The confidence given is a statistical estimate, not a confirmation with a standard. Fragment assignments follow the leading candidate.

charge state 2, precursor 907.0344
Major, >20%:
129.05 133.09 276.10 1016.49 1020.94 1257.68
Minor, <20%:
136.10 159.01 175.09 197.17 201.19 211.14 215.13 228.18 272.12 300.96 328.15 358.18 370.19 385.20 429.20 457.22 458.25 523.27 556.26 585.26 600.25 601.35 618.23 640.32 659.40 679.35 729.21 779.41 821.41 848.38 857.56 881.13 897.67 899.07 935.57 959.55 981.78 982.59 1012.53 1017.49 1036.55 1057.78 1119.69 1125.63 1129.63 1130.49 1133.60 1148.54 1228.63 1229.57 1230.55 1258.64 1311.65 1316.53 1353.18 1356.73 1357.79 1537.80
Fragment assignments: 175.09 -> y1, 276.10 -> y2, 618.23 -> y5, 959.55 -> y8, 1016.49 -> y9, 1129.63 -> y10, 1257.68 -> y11, 1356.73 -> y12, 679.35 -> y12²⁺, 857.56 -> y15²⁺, 197.17 -> b2, 457.22 -> b4, 556.26 -> b5, 1537.80 -> b14, 600.25 -> y5-H2O, 779.41 -> b7-H2O, 429.20 -> a4, 1017.49 -> y9 iso1, 1130.49 -> y10 iso1, 1258.64 -> y11 iso1, 1357.79 -> y12 iso1
ID: VPLFVQIGEVIKVDTR, very strong
PTMs: none
Calculated monoisotopic mass: 1812.0509 Da
Precursor error: +1.8 ppm
Explained intensity: 34%
Bonds covered: 10 of 15
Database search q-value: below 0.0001
Precursor neutral mass: 1812.054 Da

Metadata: Digestion protease: trypsin. Instrument: Orbitrap Fusion; fragmentation: HCD. Fragment tolerance: 0.5 m/z.